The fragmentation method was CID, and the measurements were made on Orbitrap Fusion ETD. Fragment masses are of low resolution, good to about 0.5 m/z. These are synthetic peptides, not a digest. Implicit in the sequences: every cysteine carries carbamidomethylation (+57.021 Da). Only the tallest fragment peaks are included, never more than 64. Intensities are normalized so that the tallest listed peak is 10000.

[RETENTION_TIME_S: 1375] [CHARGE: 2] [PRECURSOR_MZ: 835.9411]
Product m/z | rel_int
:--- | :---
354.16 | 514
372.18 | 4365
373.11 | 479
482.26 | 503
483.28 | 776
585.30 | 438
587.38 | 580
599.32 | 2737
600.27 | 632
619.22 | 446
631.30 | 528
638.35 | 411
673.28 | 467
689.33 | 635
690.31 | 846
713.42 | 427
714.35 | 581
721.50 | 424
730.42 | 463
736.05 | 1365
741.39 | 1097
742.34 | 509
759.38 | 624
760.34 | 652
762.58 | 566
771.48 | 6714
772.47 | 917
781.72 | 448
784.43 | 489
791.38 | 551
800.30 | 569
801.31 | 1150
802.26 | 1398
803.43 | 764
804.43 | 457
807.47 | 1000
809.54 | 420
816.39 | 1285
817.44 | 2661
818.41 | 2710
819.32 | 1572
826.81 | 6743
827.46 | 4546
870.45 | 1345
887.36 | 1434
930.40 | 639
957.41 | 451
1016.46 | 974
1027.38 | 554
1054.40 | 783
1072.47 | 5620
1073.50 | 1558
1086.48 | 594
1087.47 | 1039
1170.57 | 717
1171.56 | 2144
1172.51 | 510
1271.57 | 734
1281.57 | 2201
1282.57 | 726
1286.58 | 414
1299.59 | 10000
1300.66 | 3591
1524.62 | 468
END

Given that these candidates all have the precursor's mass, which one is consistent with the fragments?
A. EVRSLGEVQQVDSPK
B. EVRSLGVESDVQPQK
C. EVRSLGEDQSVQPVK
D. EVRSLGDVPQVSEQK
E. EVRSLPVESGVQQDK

The peptide is EVRSLGVESDVQPQK (B). In terms of matched b and y ions, the counts are 12 for A, 18 for B, 9 for C, 8 for D and 11 for E.

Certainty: confident
Assigned peaks: {"354.16": "y3-H2O", "372.18": "y3", "373.11": "y3 13C", "482.26": "y4-H2O", "483.28": "y4-NH3", "585.30": "b5", "599.32": "y5", "714.35": "y6", "741.39": "b7", "742.34": "b7 13C", "771.48": "y14++", "784.43": "y7-NH3", "801.31": "y7", "826.81": "prec-H2O++", "870.45": "b8", "930.40": "y8", "957.41": "b9", "1054.40": "b10-H2O", "1072.47": "b10", "1073.50": "b10 13C", "1086.48": "y10", "1171.56": "b11", "1172.51": "b11 13C", "1281.57": "b12-H2O", "1286.58": "y12", "1299.59": "b12", "1300.66": "b12 13C", "1524.62": "b14"}